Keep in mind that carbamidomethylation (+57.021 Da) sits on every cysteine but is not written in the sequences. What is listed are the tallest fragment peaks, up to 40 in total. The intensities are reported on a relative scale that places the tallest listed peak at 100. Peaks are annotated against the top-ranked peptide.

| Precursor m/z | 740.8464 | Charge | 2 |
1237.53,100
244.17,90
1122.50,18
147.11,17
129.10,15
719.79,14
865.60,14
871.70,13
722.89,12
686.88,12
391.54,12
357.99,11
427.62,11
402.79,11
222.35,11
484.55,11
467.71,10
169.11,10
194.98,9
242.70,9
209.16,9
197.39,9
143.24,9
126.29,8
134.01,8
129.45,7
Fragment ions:
- y1 +K, 147.11
- y2 +P, 244.17
- b9, 1122.50
- b10 +D, 1237.53
- y1-H2O, 129.10
Putative peptide: RYQDDTTIEDPK, 90%
Modified residues: none
Chemical formula: C62H97N17O25
Calculated monoisotopic mass: 1479.6842 Da
Explained intensity: 52%
Protein's organism: Flavobacterium johnsoniae
Neutral mass: 1479.678 Da

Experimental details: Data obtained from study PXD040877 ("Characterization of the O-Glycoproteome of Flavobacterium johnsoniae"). Species sampled: Flavobacterium johnsoniae UW101. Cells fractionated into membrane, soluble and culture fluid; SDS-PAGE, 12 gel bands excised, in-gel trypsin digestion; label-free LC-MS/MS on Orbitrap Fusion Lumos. Conditions of this sample: strain: UW101; extract: SDS-PAGE gel bands, trypsin digest. Peptides were produced with trypsin as the protease. Instrument of acquisition: Orbitrap Fusion Lumos.